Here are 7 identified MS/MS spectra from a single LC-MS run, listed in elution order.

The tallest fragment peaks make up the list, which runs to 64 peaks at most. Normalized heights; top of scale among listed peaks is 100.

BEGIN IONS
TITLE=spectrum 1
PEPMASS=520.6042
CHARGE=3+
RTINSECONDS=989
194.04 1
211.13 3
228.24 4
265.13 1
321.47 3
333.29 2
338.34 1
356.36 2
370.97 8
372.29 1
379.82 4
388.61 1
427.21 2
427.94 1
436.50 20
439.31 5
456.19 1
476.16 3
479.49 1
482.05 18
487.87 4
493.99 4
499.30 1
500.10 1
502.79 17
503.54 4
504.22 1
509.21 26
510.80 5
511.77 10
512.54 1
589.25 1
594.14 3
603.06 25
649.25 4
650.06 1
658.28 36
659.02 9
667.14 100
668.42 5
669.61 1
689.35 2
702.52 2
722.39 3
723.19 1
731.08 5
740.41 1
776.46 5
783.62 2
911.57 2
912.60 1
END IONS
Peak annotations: {"b2-NH3": 211.13, "b2": 228.24, "y5++": 321.47, "y7++": 436.50, "y12-H2O+++ or y12-NH3+++": 482.05, "y12+++": 487.87, "y8++": 493.99, "y10++": 603.06, "y11-H2O++ or y11-NH3++": 658.28, "y11++": 667.14, "b6": 689.35, "y12++": 731.08}
Suggested sequence: VQQFADTEGRRPR, probability 99%
Theoretical neutral mass: 1558.7964 Da | Measured neutral mass: 1558.791 Da

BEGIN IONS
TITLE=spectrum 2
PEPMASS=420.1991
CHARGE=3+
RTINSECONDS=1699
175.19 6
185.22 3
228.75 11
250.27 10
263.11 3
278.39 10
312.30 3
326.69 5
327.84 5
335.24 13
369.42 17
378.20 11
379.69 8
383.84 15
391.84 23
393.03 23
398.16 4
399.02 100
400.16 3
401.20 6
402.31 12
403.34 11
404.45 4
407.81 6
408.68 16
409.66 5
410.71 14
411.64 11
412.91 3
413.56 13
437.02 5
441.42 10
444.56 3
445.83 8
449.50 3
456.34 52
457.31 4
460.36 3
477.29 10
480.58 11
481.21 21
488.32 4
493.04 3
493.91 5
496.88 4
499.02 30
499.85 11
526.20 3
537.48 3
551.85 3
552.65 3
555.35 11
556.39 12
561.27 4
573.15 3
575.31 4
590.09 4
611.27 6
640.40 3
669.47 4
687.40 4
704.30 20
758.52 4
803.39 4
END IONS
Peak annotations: {"y1": 175.19, "y4++": 228.75, "b2": 263.11, "y5++": 278.39, "y2": 312.30, "y6++": 335.24, "y3": 369.42, "b3": 378.20, "y7++": 391.84, "b7++": 402.31, "y8++": 441.42, "b8++": 445.83, "y4": 456.34, "y4 iso1": 457.31, "b4": 477.29, "y9++": 499.02, "y5": 555.35, "y10++": 556.39, "y6": 669.47, "b6-NH3": 687.40, "b6": 704.30, "b7": 803.39}
Suggested sequence: M[Oxidation]DDVLNVSGHR, probability 99%
Theoretical neutral mass: 1257.5772 Da | Measured neutral mass: 1257.575 Da

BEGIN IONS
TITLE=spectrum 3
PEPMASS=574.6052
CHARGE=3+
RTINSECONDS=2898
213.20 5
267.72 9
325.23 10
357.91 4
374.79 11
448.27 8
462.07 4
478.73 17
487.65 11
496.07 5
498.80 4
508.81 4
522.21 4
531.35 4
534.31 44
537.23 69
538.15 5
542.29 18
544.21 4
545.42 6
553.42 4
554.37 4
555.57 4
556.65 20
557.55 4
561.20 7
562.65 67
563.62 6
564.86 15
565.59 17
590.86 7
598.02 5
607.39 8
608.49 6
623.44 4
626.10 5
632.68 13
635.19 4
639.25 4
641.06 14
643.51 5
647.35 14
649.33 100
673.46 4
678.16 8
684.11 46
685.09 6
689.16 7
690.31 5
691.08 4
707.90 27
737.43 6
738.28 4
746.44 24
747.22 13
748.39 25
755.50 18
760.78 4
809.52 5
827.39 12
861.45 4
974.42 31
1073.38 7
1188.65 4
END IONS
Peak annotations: {"b2": 213.20, "y4++": 267.72, "y5++ or b3-NH3": 325.23, "y6++": 374.79, "y7++": 448.27, "b9-H2O++": 478.73, "b9++": 487.65, "y8++": 498.80, "y4": 534.31, "b10++": 537.23, "b5 or y9++": 542.29, "y10++": 590.86, "b6": 639.25, "b12++": 643.51, "y5": 649.33, "y13-H2O++": 746.44, "y6": 748.39, "y13++": 755.50, "b8-H2O": 809.52, "b8": 827.39, "b9": 974.42, "b11": 1188.65}
Suggested sequence: VIEEAPSTFVDPDM[Oxidation]R, probability 99%
Theoretical neutral mass: 1720.7978 Da | Measured neutral mass: 1720.794 Da

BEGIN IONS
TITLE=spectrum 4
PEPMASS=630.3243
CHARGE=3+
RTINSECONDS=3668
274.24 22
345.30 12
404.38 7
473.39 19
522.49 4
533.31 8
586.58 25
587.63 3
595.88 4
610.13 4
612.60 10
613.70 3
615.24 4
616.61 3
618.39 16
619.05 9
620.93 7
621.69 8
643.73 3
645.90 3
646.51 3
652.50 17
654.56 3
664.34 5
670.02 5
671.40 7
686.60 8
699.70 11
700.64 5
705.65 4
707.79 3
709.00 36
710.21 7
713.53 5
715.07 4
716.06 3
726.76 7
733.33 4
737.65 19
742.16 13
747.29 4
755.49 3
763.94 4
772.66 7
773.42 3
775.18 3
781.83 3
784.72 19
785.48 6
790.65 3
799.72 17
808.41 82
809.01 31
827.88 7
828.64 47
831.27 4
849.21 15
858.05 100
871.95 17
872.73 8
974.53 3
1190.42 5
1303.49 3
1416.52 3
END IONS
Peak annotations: {"y2": 274.24, "y3": 345.30, "y4": 473.39, "b10-H2O++": 522.49, "y5": 586.58, "y5 iso1": 587.63, "b11++": 595.88, "y11++": 610.13, "b12++": 652.50, "b6": 671.40, "y6": 699.70, "y6 iso1": 700.64, "b13++": 709.00, "b7-NH3": 755.49, "b14-H2O++": 763.94, "b15-H2O++": 799.72, "b15++": 808.41, "y7": 828.64, "b16-H2O++": 849.21, "b16++": 858.05, "b9": 974.53}
Suggested sequence: QVQDSLTDSSELIQAVR, probability 99%
Theoretical neutral mass: 1887.9538 Da | Measured neutral mass: 1887.951 Da

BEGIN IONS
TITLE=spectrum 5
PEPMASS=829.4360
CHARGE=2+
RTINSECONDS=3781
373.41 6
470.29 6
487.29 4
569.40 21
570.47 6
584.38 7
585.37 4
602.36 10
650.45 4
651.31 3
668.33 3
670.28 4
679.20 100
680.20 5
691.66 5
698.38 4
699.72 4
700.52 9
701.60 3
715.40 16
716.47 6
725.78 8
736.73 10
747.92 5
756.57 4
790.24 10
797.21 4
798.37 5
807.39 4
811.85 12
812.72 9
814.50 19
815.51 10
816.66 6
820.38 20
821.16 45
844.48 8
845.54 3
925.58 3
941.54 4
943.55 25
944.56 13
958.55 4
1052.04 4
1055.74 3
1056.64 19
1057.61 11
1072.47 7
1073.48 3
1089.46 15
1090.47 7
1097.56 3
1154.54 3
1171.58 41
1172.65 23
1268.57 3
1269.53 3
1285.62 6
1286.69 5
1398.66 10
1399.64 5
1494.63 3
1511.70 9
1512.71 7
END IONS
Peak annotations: {"y3": 373.41, "b4-NH3": 470.29, "b4": 487.29, "y5": 569.40, "y5 iso1": 570.47, "b5-H2O": 584.38, "b5": 602.36, "y11++": 650.45, "y12++": 679.20, "b6-NH3": 698.38, "y6": 700.52, "y6 iso1": 701.60, "b6": 715.40, "b6 iso1": 716.47, "y13++": 736.73, "y7": 814.50, "y7 iso1": 815.51, "precursor-H2O++": 820.38, "b7": 844.48, "b7 iso1": 845.54, "y8-H2O": 925.58, "b8-NH3": 941.54, "y8": 943.55, "y8 iso1": 944.56, "b8": 958.55, "y9": 1056.64, "y9 iso1": 1057.61, "b9-NH3": 1072.47, "b9-NH3 iso1": 1073.48, "b9": 1089.46, "b9 iso1": 1090.47, "y10-NH3": 1154.54, "y10": 1171.58, "y10 iso1": 1172.65, "b11-NH3": 1268.57, "b11-NH3 iso1": 1269.53, "b11": 1285.62, "b11 iso1": 1286.69, "b12": 1398.66, "b12 iso1": 1399.64, "b13": 1511.70, "b13 iso1": 1512.71}
Suggested sequence: WDGKDIENMPVLIK, probability 99%
Theoretical neutral mass: 1656.8545 Da | Measured neutral mass: 1656.857 Da

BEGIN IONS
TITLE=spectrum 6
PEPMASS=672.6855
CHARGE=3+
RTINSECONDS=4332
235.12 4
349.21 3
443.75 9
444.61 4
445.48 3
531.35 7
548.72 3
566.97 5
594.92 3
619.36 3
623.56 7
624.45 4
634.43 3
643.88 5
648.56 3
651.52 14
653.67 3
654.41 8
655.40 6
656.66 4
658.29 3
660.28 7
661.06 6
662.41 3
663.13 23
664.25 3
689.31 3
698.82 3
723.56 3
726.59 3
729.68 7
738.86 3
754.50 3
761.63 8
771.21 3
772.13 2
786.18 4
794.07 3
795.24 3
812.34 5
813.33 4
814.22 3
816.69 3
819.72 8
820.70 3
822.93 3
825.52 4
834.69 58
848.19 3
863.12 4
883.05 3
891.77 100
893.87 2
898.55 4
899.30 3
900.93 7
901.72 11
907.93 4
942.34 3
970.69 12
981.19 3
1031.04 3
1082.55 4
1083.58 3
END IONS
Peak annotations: {"b2": 235.12, "b3": 349.21, "y10++": 566.97, "b6": 658.29, "b12-H2O++": 663.13, "y15++": 834.69, "y16++": 891.77}
Suggested sequence: SM[Oxidation]NPLVLIDEVDKIGSNR, probability 99%
Theoretical neutral mass: 2015.0357 Da | Measured neutral mass: 2015.035 Da

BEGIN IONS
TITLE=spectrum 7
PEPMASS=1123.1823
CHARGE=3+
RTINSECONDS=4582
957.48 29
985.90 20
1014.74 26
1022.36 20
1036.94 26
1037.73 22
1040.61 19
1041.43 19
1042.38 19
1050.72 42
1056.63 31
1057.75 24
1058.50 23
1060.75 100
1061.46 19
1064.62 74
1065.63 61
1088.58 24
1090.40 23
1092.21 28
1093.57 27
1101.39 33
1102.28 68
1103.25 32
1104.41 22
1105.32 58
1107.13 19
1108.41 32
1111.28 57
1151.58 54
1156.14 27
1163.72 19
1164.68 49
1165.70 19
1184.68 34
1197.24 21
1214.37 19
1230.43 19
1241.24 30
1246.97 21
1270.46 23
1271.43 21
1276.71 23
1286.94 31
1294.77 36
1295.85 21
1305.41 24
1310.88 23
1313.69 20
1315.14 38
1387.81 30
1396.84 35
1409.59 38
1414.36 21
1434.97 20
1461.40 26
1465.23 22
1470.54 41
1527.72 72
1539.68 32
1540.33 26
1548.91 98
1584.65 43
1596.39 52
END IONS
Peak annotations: {"y8": 957.48, "y16++": 985.90, "b9-H2O": 1022.36, "b9": 1040.61, "y17++": 1050.72, "y26+++": 1056.63, "y18++": 1108.41, "y19++": 1164.68, "b20-H2O++": 1197.24, "y20++": 1214.37, "y11": 1294.77, "y11 iso1": 1295.85, "b22++": 1313.69, "y22++": 1315.14, "y23++": 1396.84, "y12": 1409.59, "y24++": 1470.54, "y25++": 1527.72, "b26++": 1548.91, "y26++": 1584.65}
Suggested sequence: SLIDM[Oxidation]YSDVLDELERYDSSYNTQDNLPR, probability 99%
Theoretical neutral mass: 3366.5198 Da | Measured neutral mass: 3366.525 Da

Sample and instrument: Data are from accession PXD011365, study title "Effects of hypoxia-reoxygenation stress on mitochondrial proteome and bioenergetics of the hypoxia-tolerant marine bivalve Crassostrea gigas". Sample source (organism): Magallana gigas. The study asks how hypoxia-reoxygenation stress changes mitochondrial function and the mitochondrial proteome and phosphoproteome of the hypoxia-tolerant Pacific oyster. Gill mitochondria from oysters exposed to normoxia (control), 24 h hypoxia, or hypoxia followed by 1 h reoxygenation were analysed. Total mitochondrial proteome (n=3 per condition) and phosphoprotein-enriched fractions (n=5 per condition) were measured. Conditions of this sample: material: gill mitochondria. Protease: trypsin. Fragmentation = CID. The fragment scans are low resolution (about ±0.5 m/z).